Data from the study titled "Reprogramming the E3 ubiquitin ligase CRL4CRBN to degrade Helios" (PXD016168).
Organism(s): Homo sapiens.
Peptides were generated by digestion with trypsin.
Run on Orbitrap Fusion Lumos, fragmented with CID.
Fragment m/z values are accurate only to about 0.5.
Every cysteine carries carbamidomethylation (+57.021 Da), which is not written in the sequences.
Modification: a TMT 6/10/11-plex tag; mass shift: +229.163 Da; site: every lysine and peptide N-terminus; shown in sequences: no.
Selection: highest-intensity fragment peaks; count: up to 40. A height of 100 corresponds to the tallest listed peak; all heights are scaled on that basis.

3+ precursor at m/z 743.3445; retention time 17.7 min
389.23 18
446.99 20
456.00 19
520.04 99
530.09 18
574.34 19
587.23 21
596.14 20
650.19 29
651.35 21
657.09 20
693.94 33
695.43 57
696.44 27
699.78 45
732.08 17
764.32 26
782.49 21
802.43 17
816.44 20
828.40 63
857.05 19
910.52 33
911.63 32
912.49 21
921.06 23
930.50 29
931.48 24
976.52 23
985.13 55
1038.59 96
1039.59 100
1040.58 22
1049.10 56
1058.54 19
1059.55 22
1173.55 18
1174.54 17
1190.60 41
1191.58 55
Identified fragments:
- 389.23: y_3
- 574.34: y_5
- 816.44: y_7
- 930.50: y_8
- 1190.60: y_10
- 695.43: b_4
- 782.49: b_5
- 910.52: b_6
- 456.00: b_6++
- 1038.59: b_7
- 650.19: b_9++
- 1173.55: y_10-NH3
- 1039.59: b_16-H2O++
- 764.32: b_11++ or b_5-H2O
- 696.44: b_4 isotope
Peptide call: QSSYSQQPYNNQGQQQN
Confidence: 99%
PTMs: only the fixed ones
Elemental formula: C89[13C]4H139N28[15N]O35
Share of listed intensity explained: 41%
Bonds covered: 8 of 16
Peptide ends: one end was not made by the enzyme